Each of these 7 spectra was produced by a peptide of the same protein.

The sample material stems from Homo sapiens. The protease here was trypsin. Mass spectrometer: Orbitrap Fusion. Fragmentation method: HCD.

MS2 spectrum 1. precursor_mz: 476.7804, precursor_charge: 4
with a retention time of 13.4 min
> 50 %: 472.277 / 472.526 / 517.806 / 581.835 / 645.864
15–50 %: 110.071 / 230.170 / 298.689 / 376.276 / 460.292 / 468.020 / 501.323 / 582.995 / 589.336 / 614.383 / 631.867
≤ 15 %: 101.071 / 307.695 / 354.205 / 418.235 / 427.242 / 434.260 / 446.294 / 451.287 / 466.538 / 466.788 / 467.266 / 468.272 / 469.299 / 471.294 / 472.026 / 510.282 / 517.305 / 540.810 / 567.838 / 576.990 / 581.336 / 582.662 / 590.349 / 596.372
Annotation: 101.071 (Q immonium); 110.071 (H immonium); 230.170 (whole tag); 298.689 (y3-H2O²⁺); 307.695 (y3²⁺); 376.276 (y1); 427.242 (y5-NH3²⁺); 434.260 (b2); 451.287 (b4-H2O²⁺); 460.292 (b4²⁺); 472.277 (p-H2O⁴⁺); 472.526 (p-NH3⁴⁺); 510.282 (b9³⁺); 517.806 (b5²⁺); 581.835 (b6²⁺); 596.372 (y3-H2O); 614.383 (y3); 645.864 (b7²⁺)
Best candidate: [TMT6plex]-FGQK[TMT6plex]DQQHTK[TMT6plex]
Certainty: high, 98%
Competing matches: nothing close

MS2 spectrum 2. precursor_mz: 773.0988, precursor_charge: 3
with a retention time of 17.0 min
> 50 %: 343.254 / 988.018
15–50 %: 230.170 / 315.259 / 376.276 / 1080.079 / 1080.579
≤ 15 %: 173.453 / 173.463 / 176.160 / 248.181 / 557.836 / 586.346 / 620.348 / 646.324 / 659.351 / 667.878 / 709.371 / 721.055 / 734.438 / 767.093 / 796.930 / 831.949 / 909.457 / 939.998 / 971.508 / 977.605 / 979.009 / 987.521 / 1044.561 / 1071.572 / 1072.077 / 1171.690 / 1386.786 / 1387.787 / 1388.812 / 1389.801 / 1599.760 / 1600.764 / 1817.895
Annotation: 230.170 (whole tag); 315.259 (a1); 343.254 (b1); 376.276 (y1); 557.836 (y5²⁺); 586.346 (y6²⁺); 620.348 (y3); 667.878 (y7²⁺); 767.093 (p-H2O³⁺); 831.949 (y10²⁺); 971.508 (b13²⁺); 977.605 (y4); 979.009 (y13-H2O²⁺); 988.018 (y13²⁺); 1171.690 (y6)
Best candidate: [TMT6plex]-IPSQAQEYGHK[TMT6plex]EN[Deamidated]K[TMT6plex]
Certainty: fairly high, 95%
Competing matches: nothing close

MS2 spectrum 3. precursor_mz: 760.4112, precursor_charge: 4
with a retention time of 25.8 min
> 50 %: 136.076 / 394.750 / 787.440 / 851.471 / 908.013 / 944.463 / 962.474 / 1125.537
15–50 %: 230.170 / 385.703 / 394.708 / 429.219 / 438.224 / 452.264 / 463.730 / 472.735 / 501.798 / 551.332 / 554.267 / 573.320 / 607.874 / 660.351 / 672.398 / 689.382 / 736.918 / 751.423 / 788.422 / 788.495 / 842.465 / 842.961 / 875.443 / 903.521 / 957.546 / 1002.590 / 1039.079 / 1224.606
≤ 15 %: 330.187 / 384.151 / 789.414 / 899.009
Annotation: 136.076 (Y immonium); 230.170 (whole tag); 394.750 (y4²⁺); 452.264 (y5²⁺); 501.798 (y6²⁺); 551.332 (y7²⁺); 573.320 (b4); 607.874 (y8²⁺); 660.351 (b5); 672.398 (y9²⁺); 736.918 (y10²⁺); 787.440 (y11²⁺); 788.495 (y4); 842.465 (y12-H2O²⁺); 842.961 (y12-NH3²⁺); 851.471 (y12²⁺); 875.443 (b7); 899.009 (y13-H2O²⁺); 903.521 (y5); 908.013 (y13²⁺); 944.463 (b8-H2O); 957.546 (y14²⁺); 962.474 (b8); 1002.590 (y6); 1039.079 (y15²⁺); 1125.537 (b9); 1224.606 (b10)
Best candidate: [TMT6plex]-TQGGSQSSYVLQTEELVVN[Deamidated]K[TMT6plex]QQR
Certainty: high, 99%
Competing matches: nothing close

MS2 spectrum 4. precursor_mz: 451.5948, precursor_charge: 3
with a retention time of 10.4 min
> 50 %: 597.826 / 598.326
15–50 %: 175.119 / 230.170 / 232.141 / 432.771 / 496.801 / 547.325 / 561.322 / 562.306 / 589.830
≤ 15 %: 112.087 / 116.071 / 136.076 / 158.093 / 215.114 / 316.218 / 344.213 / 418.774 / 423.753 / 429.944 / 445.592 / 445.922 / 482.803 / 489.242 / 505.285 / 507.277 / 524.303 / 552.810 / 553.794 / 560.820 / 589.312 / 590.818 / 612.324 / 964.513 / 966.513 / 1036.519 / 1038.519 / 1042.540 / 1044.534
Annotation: 112.087 (R-NH3 immonium); 136.076 (Y immonium); 158.093 (y1-NH3); 175.119 (y1); 215.114 (y2-NH3); 230.170 (whole tag); 232.141 (y2); 316.218 (a1); 344.213 (b1); 423.753 (y5²⁺); 432.771 (b3²⁺); 445.592 (p-H2O³⁺); 445.922 (p-NH3³⁺); 489.242 (y4); 496.801 (b4²⁺); 505.285 (y6²⁺); 507.277 (b2); 552.810 (b5-NH3²⁺); 561.322 (b5²⁺); 589.830 (b6²⁺)
Best candidate: [TMT6plex]-NYK[TMT6plex]QEGR
Certainty: high, 99%
Competing matches: nothing close

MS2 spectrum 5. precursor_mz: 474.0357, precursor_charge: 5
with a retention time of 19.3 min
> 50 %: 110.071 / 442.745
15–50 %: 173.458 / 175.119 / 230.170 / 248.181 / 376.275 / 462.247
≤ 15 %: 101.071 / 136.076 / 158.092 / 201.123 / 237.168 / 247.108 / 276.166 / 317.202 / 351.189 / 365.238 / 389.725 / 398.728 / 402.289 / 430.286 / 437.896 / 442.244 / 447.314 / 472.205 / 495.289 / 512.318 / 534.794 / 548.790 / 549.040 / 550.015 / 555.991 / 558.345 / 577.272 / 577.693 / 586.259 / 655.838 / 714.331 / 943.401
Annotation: 101.071 (Q immonium); 110.071 (H immonium); 136.076 (Y immonium); 158.092 (y1-NH3); 175.119 (y1); 230.170 (whole tag); 276.166 (y2); 317.202 (b1); 389.725 (b5-H2O²⁺); 398.728 (b5²⁺); 402.289 (a2); 430.286 (b2); 462.247 (y3); 472.205 (y7²⁺); 548.790 (b7²⁺); 558.345 (b3); 577.272 (y4); 586.259 (y9²⁺); 655.838 (b9²⁺); 714.331 (y5); 943.401 (y7)
Best candidate: [TMT6plex]-SIQHTYHVDINDHDWTR
Certainty: high, 99%
Competing matches: nothing close

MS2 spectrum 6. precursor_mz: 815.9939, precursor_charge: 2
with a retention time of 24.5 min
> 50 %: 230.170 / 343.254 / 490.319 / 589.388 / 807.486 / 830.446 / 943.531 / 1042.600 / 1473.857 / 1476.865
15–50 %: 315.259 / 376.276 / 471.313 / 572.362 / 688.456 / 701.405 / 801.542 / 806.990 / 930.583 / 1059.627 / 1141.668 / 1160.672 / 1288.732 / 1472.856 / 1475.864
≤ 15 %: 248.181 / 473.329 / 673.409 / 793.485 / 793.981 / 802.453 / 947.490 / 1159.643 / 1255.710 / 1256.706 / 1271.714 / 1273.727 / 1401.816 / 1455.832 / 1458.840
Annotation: 230.170 (whole tag); 315.259 (a1); 343.254 (b1); 376.276 (y1); 471.313 (b2); 490.319 (y2); 572.362 (b3); 589.388 (y3); 673.409 (a4); 688.456 (y4); 701.405 (b4); 801.542 (y5); 802.453 (a5); 806.990 (p-H2O²⁺); 807.486 (p-NH3²⁺); 830.446 (b5); 930.583 (y6); 943.531 (b6); 1042.600 (b7); 1059.627 (y7); 1141.668 (b8); 1160.672 (y8); 1255.710 (b9); 1256.706 (b9 iso1); 1271.714 (y9-NH3); 1288.732 (y9)
Best candidate: [TMT6plex]-LQTEELVVNK[TMT6plex]
Certainty: high, 99%
Competing matches: nothing close

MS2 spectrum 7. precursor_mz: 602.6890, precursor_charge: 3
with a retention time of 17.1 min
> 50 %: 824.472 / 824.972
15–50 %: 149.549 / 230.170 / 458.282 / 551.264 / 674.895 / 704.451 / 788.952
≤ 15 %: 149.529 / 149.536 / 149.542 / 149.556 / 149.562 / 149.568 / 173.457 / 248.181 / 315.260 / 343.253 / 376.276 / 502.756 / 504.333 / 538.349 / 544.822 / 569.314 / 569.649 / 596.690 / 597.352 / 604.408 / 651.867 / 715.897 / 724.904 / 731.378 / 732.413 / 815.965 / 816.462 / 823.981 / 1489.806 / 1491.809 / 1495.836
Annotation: 230.170 (whole tag); 315.260 (a1); 343.253 (b1); 376.276 (y1); 458.282 (b2); 504.333 (y2); 538.349 (y5²⁺); 544.822 (b6²⁺); 596.690 (p-H2O³⁺); 651.867 (b8²⁺); 674.895 (y8²⁺); 715.897 (b9²⁺); 731.378 (b5); 732.413 (y9²⁺)
Best candidate: [TMT6plex]-LN[Deamidated]SGEK[TMT6plex]DVQK[TMT6plex]
Certainty: high, 99%
Competing matches: nothing close

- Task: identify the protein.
  Semenogelin-2 (SEMG2, Q02383).

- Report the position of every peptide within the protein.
  FGQKDQQHTK (49-58), SIQHTYHVDINDHDWTR (64-80), NYKQEGR (108-114), TQGGSQSSYVLQTEELVVNKQQR (186-208), LQTEELVVNK (196-205), IPSQAQEYGHKENK (392-405), LNSGEKDVQK (418-427).

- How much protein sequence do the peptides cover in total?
  Together they cover 81 out of 582 residues (14%).